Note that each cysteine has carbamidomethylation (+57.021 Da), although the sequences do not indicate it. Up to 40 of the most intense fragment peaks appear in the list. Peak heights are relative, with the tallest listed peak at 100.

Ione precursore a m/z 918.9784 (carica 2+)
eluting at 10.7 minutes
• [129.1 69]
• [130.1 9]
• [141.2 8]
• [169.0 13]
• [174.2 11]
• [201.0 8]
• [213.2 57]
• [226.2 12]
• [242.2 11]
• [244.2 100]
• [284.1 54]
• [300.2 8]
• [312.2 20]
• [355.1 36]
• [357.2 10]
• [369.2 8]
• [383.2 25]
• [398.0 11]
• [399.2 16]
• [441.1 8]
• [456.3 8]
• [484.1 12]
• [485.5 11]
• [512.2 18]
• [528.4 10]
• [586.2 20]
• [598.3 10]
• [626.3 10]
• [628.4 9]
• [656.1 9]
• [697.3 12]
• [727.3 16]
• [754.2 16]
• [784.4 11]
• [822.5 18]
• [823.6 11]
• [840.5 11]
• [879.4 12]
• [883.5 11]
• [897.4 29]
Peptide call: APDVEGQGPDWSLKIPK (firm)
Formula: C83H129N21O26
Calculated monoisotopic mass: 1835.9418 Da
Error: +0.3 ppm
Bonds covered: 10 of 16
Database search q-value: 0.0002
Residues the ladder does not order: G6-Q7, P9-S12, L13-K14, P16-K17
Assignments:
• [129.1 69] y1-18
• [130.1 9] unassigned
• [141.2 8] a2
• [169.0 13] b2
• [174.2 11] unassigned
• [201.0 8] unassigned
• [213.2 57] unassigned
• [226.2 12] unassigned
• [242.2 11] unassigned
• [244.2 100] y2
• [284.1 54] b3
• [300.2 8] unassigned
• [312.2 20] unassigned
• [355.1 36] a4
• [357.2 10] y3
• [369.2 8] unassigned
• [383.2 25] b4
• [398.0 11] unassigned
• [399.2 16] unassigned
• [441.1 8] unassigned
• [456.3 8] unassigned
• [484.1 12] unassigned
• [485.5 11] unassigned
• [512.2 18] b5
• [528.4 10] unassigned
• [586.2 20] unassigned
• [598.3 10] y5
• [626.3 10] unassigned
• [628.4 9] unassigned
• [656.1 9] unassigned
• [697.3 12] b7
• [727.3 16] unassigned
• [754.2 16] b8
• [784.4 11] unassigned
• [822.5 18] unassigned
• [823.6 11] unassigned
• [840.5 11] unassigned
• [879.4 12] unassigned
• [883.5 11] y16(2+)
• [897.4 29] unassigned

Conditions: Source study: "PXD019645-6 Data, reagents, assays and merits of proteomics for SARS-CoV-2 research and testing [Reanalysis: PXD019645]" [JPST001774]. The data also support Vero E6 genome annotation and spectral libraries for DIA and PRM assays of viral proteins. Protein digestion was performed with trypsin. Note that the instrument was Orbitrap Fusion Lumos. MS2 resolution: low (0.5 m/z tolerance).